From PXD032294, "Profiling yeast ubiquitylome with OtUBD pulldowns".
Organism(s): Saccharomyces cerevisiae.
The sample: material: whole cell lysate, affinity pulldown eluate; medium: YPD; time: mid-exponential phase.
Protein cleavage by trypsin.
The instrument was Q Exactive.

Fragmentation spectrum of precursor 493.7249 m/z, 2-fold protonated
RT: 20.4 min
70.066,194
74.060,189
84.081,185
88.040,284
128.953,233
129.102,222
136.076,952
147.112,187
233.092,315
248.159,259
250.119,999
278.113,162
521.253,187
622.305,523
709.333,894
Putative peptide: NYSTGSETK
Posterior probability: 0.99
Also possible: -
Modified residues: none | Chemical formula: C40H63N11O18 | Mass error: -0.0 ppm | Explained intensity: 82% | Bond coverage: 5 of 8 | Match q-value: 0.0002 | Protein: DNA mismatch repair protein HSM3 (HSM3, P38348) | Measured neutral mass: 985.435 Da | Stretches of unproven order: N1-Y2, G5-E7
Fragment ions:
m/z 74.060: immonium T
m/z 84.081: immonium K-NH3
m/z 129.102: y1-H2O
m/z 136.076: immonium Y
m/z 147.112: y1
m/z 248.159: y2
m/z 250.119: a2
m/z 278.113: b2
m/z 521.253: y5
m/z 622.305: y6
m/z 709.333: y7